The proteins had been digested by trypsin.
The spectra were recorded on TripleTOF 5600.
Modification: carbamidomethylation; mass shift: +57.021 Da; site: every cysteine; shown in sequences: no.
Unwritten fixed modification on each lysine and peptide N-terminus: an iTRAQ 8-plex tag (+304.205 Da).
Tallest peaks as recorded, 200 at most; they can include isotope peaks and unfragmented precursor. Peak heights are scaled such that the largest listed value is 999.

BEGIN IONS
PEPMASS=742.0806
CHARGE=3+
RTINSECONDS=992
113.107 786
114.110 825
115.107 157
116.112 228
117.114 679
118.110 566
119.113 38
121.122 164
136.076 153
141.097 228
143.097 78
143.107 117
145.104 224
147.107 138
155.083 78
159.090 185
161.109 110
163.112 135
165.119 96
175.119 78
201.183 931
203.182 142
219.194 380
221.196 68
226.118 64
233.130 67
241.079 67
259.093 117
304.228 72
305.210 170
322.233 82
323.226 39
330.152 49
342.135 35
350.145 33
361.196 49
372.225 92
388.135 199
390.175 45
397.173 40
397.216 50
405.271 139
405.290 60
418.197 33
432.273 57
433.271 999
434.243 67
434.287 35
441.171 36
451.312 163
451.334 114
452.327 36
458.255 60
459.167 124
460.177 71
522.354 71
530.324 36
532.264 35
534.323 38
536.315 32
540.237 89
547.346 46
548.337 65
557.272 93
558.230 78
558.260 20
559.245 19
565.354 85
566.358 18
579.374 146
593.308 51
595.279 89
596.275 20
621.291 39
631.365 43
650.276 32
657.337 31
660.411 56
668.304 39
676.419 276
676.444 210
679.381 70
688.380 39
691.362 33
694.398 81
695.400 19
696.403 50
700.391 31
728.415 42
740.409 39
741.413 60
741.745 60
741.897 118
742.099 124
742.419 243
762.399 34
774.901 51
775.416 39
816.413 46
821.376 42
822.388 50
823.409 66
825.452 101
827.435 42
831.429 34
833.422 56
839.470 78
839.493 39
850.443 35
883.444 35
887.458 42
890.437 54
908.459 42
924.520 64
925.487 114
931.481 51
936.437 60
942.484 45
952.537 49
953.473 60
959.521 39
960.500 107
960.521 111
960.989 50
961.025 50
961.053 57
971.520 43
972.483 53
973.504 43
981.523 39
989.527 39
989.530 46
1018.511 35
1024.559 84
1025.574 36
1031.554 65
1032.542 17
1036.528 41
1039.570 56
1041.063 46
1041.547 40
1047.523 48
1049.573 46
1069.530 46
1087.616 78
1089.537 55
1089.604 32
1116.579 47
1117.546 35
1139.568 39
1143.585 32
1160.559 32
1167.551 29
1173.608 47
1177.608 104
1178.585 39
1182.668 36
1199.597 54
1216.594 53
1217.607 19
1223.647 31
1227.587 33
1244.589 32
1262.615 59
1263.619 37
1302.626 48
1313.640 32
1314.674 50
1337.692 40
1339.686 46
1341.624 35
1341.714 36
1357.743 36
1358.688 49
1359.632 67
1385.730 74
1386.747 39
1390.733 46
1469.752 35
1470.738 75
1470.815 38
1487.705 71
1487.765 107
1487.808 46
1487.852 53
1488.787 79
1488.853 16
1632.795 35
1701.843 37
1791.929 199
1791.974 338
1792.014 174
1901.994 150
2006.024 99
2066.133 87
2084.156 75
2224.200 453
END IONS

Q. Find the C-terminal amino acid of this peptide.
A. K (lysine).

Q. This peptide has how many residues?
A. Number of residues: 14.

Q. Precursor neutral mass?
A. 2223.220 Da; that is (m/z − 1.00728) times 3.

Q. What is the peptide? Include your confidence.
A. QPTSDRPLWYPGAK
Probability correct: 0.99

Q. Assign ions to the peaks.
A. 113.107 (reporter); 114.110 (reporter); 115.107 (reporter); 116.112 (reporter); 117.114 (reporter); 118.110 (reporter); 119.113 (reporter); 121.122 (reporter); 136.076 (imm. Y); 159.090 (imm. W); 226.118 (internal PGA); 305.210 (cleaved tag); 405.271 (a1); 433.271 (b1); 434.287 (y1-NH3); 451.312 (y1); 522.354 (y2); 530.324 (b2); 579.374 (y3); 631.365 (b3); 657.337 (internal PLWYP); 676.419 (y4); 696.403 (y9^2); 700.391 (b4-H2O); 774.901 (b10^2); 816.413 (b5-NH3); 833.422 (b5); 839.493 (y5); 887.458 (b13^2); 971.520 (b6-H2O); 972.483 (b6-NH3); 989.527 (b6); 1069.530 (b7-NH3); 1357.743 (a9); 1385.730 (b9); 1488.787 (y10-H2O); 1791.974 (y13); 2224.200 (parent)